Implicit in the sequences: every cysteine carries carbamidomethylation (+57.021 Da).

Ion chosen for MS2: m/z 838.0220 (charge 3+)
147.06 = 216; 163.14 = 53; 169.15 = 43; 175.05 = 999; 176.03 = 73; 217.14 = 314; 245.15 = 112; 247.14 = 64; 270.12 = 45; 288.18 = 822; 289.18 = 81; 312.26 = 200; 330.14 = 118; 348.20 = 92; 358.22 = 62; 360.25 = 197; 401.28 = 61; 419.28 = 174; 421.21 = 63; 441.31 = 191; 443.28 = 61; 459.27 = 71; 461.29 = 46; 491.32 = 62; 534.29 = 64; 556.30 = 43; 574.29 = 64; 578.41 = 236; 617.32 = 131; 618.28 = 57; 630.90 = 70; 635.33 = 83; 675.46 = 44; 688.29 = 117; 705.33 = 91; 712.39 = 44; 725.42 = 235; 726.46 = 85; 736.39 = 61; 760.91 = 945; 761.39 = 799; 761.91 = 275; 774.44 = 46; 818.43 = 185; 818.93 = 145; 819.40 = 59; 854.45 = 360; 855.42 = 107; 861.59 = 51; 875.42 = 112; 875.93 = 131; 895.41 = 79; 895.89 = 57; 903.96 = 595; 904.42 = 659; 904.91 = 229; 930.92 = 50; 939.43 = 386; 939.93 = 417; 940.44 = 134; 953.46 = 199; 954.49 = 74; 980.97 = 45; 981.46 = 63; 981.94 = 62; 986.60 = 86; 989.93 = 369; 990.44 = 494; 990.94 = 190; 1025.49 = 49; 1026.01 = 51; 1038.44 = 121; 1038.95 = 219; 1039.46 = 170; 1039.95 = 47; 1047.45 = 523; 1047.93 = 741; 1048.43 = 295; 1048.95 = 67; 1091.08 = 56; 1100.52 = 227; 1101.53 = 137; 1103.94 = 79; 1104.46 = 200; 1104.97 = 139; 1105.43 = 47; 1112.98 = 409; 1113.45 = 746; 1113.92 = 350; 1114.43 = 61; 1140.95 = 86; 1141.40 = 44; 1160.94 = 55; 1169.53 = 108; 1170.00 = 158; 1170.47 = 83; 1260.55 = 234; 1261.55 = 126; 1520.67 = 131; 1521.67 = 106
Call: (carb)-MIMDTAGNDPYCFVEFHEHR
Estimated confidence: 65%
Precursor neutral mass: 2511.044 Da
Fragment matches:
y2+ 312.26
y3+ 441.31
y4+ 578.41
y5+ 725.42
y6+ 854.45
y7+ 953.46
y8+ 1100.52
y9+ 1260.55
y9++ 630.90
y10++ 712.39
y11+ 1520.67
y11++ 760.91
y12++ 818.43
y13++ 875.42
y14++ 903.96
y15++ 939.43
y16++ 989.93
y17++ 1047.93
y18++ 1113.45
b2+ 288.18
b3+ 419.28
b4+ 534.29
b5+ 635.33
y16-H2O++ 980.97
y17-H2O++ 1038.44
y18-H2O++ 1103.94
b2-H2O+ 270.12
b3-H2O+ 401.28
b5-H2O+ 617.32
b6-H2O+ 688.29
a1+ 147.06
b1+ or y1+ 175.05
y19++ or b19++ 1169.53
b5-H2O+ iso1 618.28
y5+ iso1 726.46
y6+ iso1 855.42
y7+ iso1 954.49
y8+ iso1 1101.53
y9+ iso1 1261.55
y11+ iso1 1521.67

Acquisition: This one is from Homo sapiens. Digestion: trypsin. Data were collected with HCD fragmentation on Orbitrap Fusion Lumos. Low-resolution MS/MS; allow 0.5 m/z on fragment masses.